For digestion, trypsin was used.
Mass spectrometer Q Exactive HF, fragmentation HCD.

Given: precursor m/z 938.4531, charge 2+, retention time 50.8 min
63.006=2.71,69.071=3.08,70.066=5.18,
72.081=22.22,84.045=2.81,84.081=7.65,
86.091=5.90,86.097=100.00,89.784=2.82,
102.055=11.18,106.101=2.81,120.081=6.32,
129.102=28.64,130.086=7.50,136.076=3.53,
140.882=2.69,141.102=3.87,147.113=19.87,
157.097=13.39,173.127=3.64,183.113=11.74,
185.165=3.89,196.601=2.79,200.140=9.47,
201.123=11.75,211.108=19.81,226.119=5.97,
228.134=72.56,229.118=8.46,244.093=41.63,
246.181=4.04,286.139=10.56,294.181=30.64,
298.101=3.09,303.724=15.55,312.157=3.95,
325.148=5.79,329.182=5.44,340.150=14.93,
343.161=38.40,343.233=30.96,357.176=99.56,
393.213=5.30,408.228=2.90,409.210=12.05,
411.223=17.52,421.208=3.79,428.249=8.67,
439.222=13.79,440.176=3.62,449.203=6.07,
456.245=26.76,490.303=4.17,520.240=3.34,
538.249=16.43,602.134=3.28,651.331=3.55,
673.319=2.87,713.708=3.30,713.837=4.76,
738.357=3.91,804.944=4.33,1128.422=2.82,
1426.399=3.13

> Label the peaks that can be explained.
147.113 y_1+ +K
294.181 y_2+ +F
409.210 y_3+ +D
538.249 y_4+ +E
651.331 y_5+ +I
228.134 b_2+ +IN
357.176 b_3+ +E
456.245 b_4+ +V
129.102 y_1-H2O+
130.086 y_1-NH3+
520.240 y_4-H2O+
211.108 b_2-NH3+
340.150 b_3-NH3+
439.222 b_4-NH3+
200.140 a_2+
329.182 a_3+
428.249 a_4+
173.127 internal-SI-CO
183.113 internal-SI-H2O
201.123 internal-SI
226.119 internal-PQ
229.118 internal-EV
244.093 internal-NE
325.148 internal-NEV-H2O
343.161 internal-NEV
70.066 immonium P
72.081 immonium V
84.045 immonium E-H2O
84.081 immonium K-NH3
86.097 immonium L/I
102.055 immonium E
120.081 immonium F

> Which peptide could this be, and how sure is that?
  INEVLDDNPQSIEDFK (firm, 99%)

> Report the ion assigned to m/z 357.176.
The peak at m/z 357.176 comes from b_3+, that is, the first 3 residues (INE), charge 1+.

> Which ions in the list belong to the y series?
y1, y2, y3, y4 and y5.

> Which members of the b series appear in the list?
b2, b3 and b4.

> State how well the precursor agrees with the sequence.
Error +1.0 ppm vs. calculated m/z 938.4522.